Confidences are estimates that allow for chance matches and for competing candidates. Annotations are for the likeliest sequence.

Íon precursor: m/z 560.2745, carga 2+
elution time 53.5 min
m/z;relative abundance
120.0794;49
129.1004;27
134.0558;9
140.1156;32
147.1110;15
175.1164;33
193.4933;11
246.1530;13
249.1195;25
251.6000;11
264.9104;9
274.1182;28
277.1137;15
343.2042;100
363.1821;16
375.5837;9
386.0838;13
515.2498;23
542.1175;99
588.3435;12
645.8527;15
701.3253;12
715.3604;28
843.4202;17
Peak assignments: [(343.2042, "y3"), (120.0794, "imm. F"), (175.1164, "y1"), (715.3604, "y7"), (249.1195, "a2"), (515.2498, "y5"), (843.4202, "y8"), (277.1137, "b2"), (246.1530, "y2")]
Suggested sequence: FEQSLGDPAR, 0.99
Elemental formula: C48H74N14O17
Matched intensity: 49%
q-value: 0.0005

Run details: The study identifies Nicotiana benthamiana proteins that bind RNA fragments or signal sequences involved in selective small-RNA accumulation. RNA baits were used to trap interacting proteins, which were then identified by LC-MS/MS. The proteins had been digested by trypsin. The instrument was Orbitrap Exploris 480, and the fragmentation method was HCD.